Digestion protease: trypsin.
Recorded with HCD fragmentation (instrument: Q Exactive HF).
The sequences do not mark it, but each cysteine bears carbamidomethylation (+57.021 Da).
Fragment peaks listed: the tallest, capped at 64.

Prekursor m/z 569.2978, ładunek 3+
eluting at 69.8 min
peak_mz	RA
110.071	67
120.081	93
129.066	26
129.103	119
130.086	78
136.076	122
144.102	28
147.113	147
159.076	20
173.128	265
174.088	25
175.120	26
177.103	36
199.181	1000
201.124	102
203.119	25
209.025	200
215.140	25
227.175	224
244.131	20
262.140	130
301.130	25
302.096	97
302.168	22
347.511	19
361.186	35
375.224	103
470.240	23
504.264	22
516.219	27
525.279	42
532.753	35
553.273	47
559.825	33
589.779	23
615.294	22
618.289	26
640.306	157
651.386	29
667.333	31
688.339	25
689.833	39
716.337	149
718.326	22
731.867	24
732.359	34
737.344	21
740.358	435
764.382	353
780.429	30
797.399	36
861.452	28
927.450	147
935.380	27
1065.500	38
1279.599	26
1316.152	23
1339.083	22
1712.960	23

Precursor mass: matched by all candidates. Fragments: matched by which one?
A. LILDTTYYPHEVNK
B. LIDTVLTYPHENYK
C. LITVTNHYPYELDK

C

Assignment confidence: confident
What each peak is:
199.181,a2
740.358,y12++
764.382,y6
173.128,internal TV-CO
227.175,b2
640.306,y10++
927.450,y7
147.113,y1
262.140,y2
136.076,imm Y
129.103,y1-H2O
375.224,y3
201.124,internal TV
130.086,y1-NH3
110.071,imm H
689.833,y11++
532.753,y8++
667.333,y5
516.219,internal TNHY
1279.599,y10
215.140,internal IT
301.130,internal HY
589.779,y9++
302.168,internal TVT
504.264,y4
244.131,y2-H2O